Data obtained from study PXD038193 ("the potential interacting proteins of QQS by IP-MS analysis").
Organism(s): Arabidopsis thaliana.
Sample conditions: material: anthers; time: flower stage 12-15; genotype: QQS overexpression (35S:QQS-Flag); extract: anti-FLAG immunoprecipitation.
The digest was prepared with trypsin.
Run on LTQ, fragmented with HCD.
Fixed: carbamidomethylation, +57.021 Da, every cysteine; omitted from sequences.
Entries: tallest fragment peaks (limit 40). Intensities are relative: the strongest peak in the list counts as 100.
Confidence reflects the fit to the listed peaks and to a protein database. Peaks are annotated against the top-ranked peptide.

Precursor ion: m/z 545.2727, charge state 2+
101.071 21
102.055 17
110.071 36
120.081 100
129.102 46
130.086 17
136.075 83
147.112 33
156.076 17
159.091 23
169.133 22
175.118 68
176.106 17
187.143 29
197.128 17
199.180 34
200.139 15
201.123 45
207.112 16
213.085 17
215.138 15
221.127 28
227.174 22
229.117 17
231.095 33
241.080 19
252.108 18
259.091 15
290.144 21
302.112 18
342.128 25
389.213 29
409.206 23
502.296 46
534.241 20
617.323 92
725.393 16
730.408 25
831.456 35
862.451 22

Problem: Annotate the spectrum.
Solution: y1 175.118 | y2 290.144 | y3 389.213 | y4 502.296 | y5 617.323 | y6 730.408 | y7 831.456 | b2 259.091 | b2-H2O 241.080 | b3-H2O 342.128 | a1 102.055 | a2 231.095

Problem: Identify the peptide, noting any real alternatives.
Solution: EETLDLVDR (0.99)

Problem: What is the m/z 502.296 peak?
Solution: That peak, m/z 502.296, is y4: the last 4 residues (LVDR), charge 1+.

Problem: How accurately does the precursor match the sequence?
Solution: Error -3.8 ppm vs. calculated m/z 545.2748.

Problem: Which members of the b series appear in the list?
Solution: b2.